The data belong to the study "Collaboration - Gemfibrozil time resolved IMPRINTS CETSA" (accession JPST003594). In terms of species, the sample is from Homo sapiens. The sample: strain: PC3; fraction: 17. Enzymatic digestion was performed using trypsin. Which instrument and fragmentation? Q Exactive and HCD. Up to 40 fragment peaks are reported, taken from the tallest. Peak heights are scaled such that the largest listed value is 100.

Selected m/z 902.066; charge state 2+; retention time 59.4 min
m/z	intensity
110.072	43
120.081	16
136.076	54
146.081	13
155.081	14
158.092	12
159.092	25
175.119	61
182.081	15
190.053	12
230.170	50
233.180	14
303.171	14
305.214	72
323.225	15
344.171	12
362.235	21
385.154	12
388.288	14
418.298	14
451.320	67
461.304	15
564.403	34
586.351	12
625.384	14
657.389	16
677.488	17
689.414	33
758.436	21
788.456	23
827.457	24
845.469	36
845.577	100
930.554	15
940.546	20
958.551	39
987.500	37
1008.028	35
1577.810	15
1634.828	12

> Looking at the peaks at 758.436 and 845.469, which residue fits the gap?
That is a gap of 87.033, so it matches serine (S) (residue mass 87.032).

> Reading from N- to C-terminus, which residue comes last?
K (lysine).

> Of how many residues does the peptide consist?
12 residues in total.

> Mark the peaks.
451.320 y1 +K(tmtpro)
564.403 y2 +L
677.488 y3 +I
845.577 y5 +PA
586.351 b3 +(tmtpro)-PPS
657.389 b4 +A
758.436 b5 +T
845.469 b6 +S
958.551 b7 +I
827.457 b6-18
940.546 b7-18
930.554 a7
305.214 tag ion

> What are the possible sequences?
{"(tmtpro)-PPSATSIPAILK(tmtpro)": "confident, 99%"}

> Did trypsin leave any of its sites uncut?
Zero.

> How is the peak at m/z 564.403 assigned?
m/z 564.403 represents y2, namely the last 2 residues (LK), charge 1+.

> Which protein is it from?
Pre-mRNA-processing factor 19 (PRPF19, Q9UMS4), residues 65 to 76.

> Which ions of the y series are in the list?
y1, y2, y3 and y5.